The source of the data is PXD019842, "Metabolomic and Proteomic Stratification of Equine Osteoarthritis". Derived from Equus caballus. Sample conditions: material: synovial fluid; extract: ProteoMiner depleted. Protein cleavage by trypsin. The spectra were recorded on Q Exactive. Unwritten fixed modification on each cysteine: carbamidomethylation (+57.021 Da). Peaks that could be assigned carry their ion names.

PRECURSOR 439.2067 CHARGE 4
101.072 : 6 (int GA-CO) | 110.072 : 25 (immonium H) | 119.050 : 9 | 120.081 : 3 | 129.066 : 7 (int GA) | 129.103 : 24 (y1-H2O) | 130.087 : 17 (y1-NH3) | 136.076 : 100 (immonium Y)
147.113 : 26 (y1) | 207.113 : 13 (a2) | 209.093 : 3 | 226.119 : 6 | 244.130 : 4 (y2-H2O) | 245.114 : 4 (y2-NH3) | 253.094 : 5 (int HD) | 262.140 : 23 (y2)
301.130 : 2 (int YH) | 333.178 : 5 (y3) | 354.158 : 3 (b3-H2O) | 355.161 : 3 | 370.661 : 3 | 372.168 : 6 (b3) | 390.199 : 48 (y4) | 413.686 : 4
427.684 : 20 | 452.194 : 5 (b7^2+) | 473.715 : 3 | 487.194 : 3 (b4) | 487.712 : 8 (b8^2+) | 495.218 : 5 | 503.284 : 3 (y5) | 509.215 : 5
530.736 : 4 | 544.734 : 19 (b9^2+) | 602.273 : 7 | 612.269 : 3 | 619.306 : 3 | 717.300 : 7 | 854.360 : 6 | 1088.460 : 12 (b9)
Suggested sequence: AYHDMREANYIGADK, probability 99%
Modifications: none; Calculated monoisotopic mass: 1752.7890 Da; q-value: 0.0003; Order not shown by the fragments: A1-H3, M5-E7